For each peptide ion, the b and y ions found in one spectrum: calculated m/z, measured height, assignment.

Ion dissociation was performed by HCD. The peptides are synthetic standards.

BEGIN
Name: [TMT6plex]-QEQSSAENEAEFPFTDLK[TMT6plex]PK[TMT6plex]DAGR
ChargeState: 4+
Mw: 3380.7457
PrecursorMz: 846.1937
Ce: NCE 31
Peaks
120.081 9 <immonium F>
175.119 6 <y1>
303.178 18 <y3>
358.229 3 <b1>
436.761 3 <y6(2+)>
448.291 11 <y8(3+)>
487.271 5 <b2>
601.689 26 <y12(3+)>
615.330 11 <b3>
650.712 11 <y13(3+)>
671.932 17 <y8(2+)>
702.362 12 <b4>
717.405 3 <y15(3+)>
729.446 2 <y9(2+)>
760.419 5 <y16(3+)>
779.969 4 <y10(2+)>
789.394 14 <b5>
798.434 4 <y17(3+)>
841.448 14 <y18(3+)>
853.504 7 <y11(2+)>
860.431 25 <b6>
872.515 5 <y6>
902.030 100 <y12(2+)>
975.564 31 <y13(2+)>
989.474 32 <b7>
1040.086 28 <y14(2+)>
1075.604 26 <y15(2+)>
1103.517 9 <b8>
1140.125 7 <y16(2+)>
1197.147 7 <y17(2+)>
1232.559 7 <b9>
1303.596 3 <b10>
1432.639 8 <b11>
1457.884 2 <y9>
1579.707 4 <b12>
END

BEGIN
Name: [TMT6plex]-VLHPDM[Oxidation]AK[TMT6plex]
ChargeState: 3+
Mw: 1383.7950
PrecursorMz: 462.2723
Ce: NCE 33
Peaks
290.194 17 <b3(2+)>
297.678 3 <y3(2+)>
329.239 35 <b1>
338.721 2 <b4(2+)>
355.191 3 <y4(2+)>
376.276 30 <y1>
396.234 33 <b5(2+)>
403.718 44 <y5(2+)>
442.323 100 <b2>
447.313 42 <y2>
469.752 3 <b6(2+)>
472.247 1 <y6(2+)>
579.382 82 <b3>
594.348 16 <y3>
709.375 16 <y4>
791.461 1 <b5>
806.428 4 <y5>
END

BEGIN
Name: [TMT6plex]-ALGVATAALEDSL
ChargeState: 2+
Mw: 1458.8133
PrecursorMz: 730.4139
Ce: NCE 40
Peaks
132.102 14 <y1>
219.134 27 <y2>
301.207 29 <b1>
414.291 24 <b2>
463.203 21 <y4>
471.313 59 <b3>
570.381 100 <b4>
641.418 84 <b5>
742.466 71 <b6>
813.503 63 <b7>
884.540 81 <b8>
997.624 7 <b9>
END

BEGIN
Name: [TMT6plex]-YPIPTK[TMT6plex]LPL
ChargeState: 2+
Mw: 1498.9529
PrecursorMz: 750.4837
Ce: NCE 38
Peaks
229.155 12 <y2>
342.239 1 <y3>
393.234 100 <b1>
449.302 7 <y6(2+)>
490.286 13 <b2>
554.371 1 <y8(2+)>
579.868 32 <b6(2+)>
603.370 24 <b3>
636.410 33 <b7(2+)>
684.936 1 <b8(2+)>
699.497 4 <y4>
800.544 2 <y5>
801.471 1 <b5>
897.597 33 <y6>
1010.681 2 <y7>
1107.734 20 <y8>
1271.813 2 <b7>
END

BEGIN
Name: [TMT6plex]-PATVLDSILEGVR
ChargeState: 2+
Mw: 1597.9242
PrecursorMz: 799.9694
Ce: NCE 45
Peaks
175.119 100 <y1>
274.187 8 <y2>
327.223 6 <b1>
331.209 94 <y3>
398.260 47 <b2>
460.251 13 <y4>
499.308 65 <b3>
573.336 12 <y5>
598.376 50 <b4>
686.420 7 <y6>
711.460 17 <b5>
773.452 98 <y7>
826.487 49 <b6>
888.479 8 <y8>
913.519 30 <b7>
1001.563 8 <y9>
1026.603 6 <b8>
1100.631 5 <y10>
1201.679 4 <y11>
1272.716 3 <y12>
1424.820 4 <b12>
END

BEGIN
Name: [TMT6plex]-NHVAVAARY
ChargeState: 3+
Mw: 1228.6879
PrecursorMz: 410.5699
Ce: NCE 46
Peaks
182.081 1 <y1>
241.140 5 <b2(2+)>
338.182 1 <y2>
344.213 100 <b1>
409.219 2 <y3>
480.257 7 <y4>
481.272 35 <b2>
579.325 4 <y5>
580.340 2 <b3>
650.362 5 <y6>
651.378 2 <b4>
END

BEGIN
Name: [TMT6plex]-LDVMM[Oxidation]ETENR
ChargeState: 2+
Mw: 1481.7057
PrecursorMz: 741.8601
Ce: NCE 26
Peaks
175.119 33 <y1>
289.162 96 <y2>
343.254 45 <b1>
458.281 100 <b2>
519.252 57 <y4>
557.350 25 <b3>
835.426 8 <b5>
926.371 10 <y7>
964.468 41 <b6>
1025.439 39 <y8>
1065.516 12 <b7>
1140.466 23 <y9>
1194.558 37 <b8>
1308.601 16 <b9>
END

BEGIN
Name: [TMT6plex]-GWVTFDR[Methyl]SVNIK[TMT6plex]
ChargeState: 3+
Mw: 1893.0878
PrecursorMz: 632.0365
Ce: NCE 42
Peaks
287.192 51 <b1>
302.205 2 <y3(2+)>
376.276 100 <y1>
473.271 70 <b2>
480.314 63 <y6(2+)>
489.360 34 <y2>
553.303 10 <b7(2+)>
572.339 57 <b3>
596.819 5 <b8(2+)>
603.403 61 <y3>
611.361 7 <y8(2+)>
661.885 7 <y9(2+)>
673.387 44 <b4>
702.471 21 <y4>
703.375 11 <b10(2+)>
711.419 7 <y10(2+)>
759.917 4 <b11(2+)>
789.503 28 <y5>
820.456 12 <b5>
935.482 37 <b6>
1105.599 2 <b7>
1291.700 3 <b9>
END

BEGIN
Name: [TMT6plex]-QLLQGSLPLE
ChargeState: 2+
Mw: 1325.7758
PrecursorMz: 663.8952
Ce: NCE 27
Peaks
148.060 2 <y1>
261.145 5 <y2>
358.197 69 <y3>
471.281 3 <y4>
584.397 6 <b3>
712.456 7 <b4>
769.477 4 <b5>
856.509 34 <b6>
969.593 100 <b7>
END

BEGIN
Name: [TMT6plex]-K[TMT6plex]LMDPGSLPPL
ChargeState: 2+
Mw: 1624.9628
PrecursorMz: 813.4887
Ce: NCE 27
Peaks
229.155 8 <y2>
326.207 100 <y3>
439.292 2 <y4>
550.831 1 <b6(2+)>
594.347 6 <b7(2+)>
650.889 42 <b8(2+)>
680.398 6 <y7>
699.415 16 <b9(2+)>
747.941 2 <b10(2+)>
946.580 17 <b4>
1187.686 5 <b7>
1300.770 38 <b8>
END

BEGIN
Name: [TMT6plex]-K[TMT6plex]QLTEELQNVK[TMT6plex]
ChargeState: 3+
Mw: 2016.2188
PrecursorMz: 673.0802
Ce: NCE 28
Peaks
358.247 4 <b2(2+)>
359.226 8 <y4(2+)>
376.276 46 <y1>
414.789 15 <b3(2+)>
465.313 15 <b4(2+)>
475.344 27 <y2>
529.834 27 <b5(2+)>
589.387 62 <y3>
594.355 100 <b6(2+)>
650.897 96 <b7(2+)>
714.927 81 <b8(2+)>
717.446 38 <y4>
771.948 38 <b9(2+)>
821.482 15 <b10(2+)>
830.530 19 <y5>
959.572 8 <y6>
1187.704 12 <b6>
1189.663 8 <y8>
1300.788 4 <b7>
END

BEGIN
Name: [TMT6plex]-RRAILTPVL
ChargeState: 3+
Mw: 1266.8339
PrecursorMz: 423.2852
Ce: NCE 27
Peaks
132.102 45 <y1>
328.223 2 <y3>
420.292 3 <b5(2+)>
470.816 64 <b6(2+)>
519.343 9 <b7(2+)>
568.877 100 <b8(2+)>
END

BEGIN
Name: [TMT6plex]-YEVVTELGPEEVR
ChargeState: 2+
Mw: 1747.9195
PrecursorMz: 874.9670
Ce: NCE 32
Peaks
175.119 56 <y1>
274.187 85 <y2>
393.234 50 <b1>
403.230 26 <y3>
522.276 100 <b2>
621.345 73 <b3>
629.325 14 <y5>
686.347 32 <y6>
720.413 60 <b4>
799.431 51 <y7>
821.461 28 <b5>
928.473 14 <y8>
950.503 64 <b6>
1029.521 44 <y9>
1063.587 40 <b7>
1120.609 34 <b8>
1128.589 43 <y10>
1227.658 35 <y11>
1346.704 7 <b10>
1356.701 33 <y12>
1475.747 13 <b11>
1574.815 8 <b12>
END

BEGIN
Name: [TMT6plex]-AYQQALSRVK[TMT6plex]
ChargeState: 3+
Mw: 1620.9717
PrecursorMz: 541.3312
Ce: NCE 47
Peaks
301.207 100 <b1>
316.226 3 <y3(2+)>
376.276 79 <y1>
451.803 4 <y6(2+)>
464.271 59 <b2>
475.344 38 <y2>
515.832 4 <y7(2+)>
574.325 6 <b8(2+)>
579.861 10 <y8(2+)>
592.329 60 <b3>
661.393 9 <y9(2+)>
718.477 4 <y4>
720.388 32 <b4>
791.425 23 <b5>
831.561 4 <y5>
902.598 7 <y6>
904.509 4 <b6>
1030.657 6 <y7>
1158.716 7 <y8>
END